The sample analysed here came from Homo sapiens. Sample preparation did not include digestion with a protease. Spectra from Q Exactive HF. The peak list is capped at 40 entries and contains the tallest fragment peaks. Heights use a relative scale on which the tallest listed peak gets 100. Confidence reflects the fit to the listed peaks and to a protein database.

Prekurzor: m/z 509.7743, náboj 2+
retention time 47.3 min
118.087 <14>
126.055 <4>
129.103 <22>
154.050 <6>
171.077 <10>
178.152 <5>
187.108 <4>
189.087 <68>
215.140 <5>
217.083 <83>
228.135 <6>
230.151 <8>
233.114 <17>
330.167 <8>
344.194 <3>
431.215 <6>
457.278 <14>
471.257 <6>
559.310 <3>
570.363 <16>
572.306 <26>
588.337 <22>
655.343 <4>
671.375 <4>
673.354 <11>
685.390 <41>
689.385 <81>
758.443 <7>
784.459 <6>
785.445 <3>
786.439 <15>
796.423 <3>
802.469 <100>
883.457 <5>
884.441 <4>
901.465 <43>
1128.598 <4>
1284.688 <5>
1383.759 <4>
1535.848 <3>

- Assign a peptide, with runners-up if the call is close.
  - SEITKNLDV 0.99

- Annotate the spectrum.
  y1+ = 118.087, a2+ = 189.087, internal-IT = 215.140, b2+ = 217.083, internal-NL = 228.135, internal-TK = 230.151, y2+ = 233.114, b3+ = 330.167, internal-TKN = 344.194, b4+ = 431.215, internal-ITKN = 457.278, internal-KNLD = 471.257, b5+ = 559.310, y5+ = 588.337, b6-H2O+ = 655.343, y6-H2O+ = 671.375, b6+ = 673.354, y6+ = 689.385, a7+ = 758.443, y7-H2O+ = 784.459, y7-NH3+ = 785.445, b7+ = 786.439, y7+ = 802.469, b8-H2O+ = 883.457, b8-NH3+ = 884.441, b8+ = 901.465

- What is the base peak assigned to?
  That peak, m/z 802.469, is y7+: the last 7 residues (ITKNLDV), charge 1+.

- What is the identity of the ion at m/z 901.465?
  Ion: b8+. m/z: 901.465. Corresponds to the first 8 residues (SEITKNLD), charge 1+.

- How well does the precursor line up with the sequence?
  Referenced to the computed m/z of 509.7744, the error is -0.2 ppm.